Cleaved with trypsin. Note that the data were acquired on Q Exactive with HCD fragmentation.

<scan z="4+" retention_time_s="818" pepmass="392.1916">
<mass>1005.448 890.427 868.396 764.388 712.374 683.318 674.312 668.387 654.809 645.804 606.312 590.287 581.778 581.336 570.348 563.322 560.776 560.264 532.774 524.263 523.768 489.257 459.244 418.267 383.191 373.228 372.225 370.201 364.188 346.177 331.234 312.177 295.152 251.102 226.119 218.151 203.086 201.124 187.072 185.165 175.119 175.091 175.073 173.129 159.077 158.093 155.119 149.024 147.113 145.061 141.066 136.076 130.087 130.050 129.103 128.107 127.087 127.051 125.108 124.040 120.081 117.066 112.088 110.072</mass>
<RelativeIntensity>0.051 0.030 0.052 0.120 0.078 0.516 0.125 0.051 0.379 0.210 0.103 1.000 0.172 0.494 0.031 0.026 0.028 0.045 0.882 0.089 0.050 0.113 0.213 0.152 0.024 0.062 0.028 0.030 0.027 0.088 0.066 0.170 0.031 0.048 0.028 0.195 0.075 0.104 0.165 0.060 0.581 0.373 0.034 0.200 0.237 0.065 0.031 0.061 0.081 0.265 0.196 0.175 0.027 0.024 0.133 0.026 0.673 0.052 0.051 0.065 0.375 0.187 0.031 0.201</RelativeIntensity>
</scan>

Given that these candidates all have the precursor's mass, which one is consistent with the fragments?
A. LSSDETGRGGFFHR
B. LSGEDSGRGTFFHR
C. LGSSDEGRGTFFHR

B

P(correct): 0.99
What each peak is:
110.072: H immonium
112.088: R-17 immonium
117.066: SG-28 internal
120.081: F immonium
127.051: SG-18 internal
141.066: GT-18 internal
145.061: SG internal
158.093: y1-17
159.077: GT internal
173.129: a2
175.119: y1
187.072: GE internal
201.124: b2
295.152: y2-17
312.177: y2
459.244: y3
489.257: y8^2+
523.768: y9-18^2+
524.263: y9-17^2+
532.774: y9^2+
581.778: y10-17^2+
590.287: y10^2+
606.312: y4
645.804: y11-18^2+
654.809: y11^2+
674.312: y12-18^2+
683.318: y12^2+
764.388: y6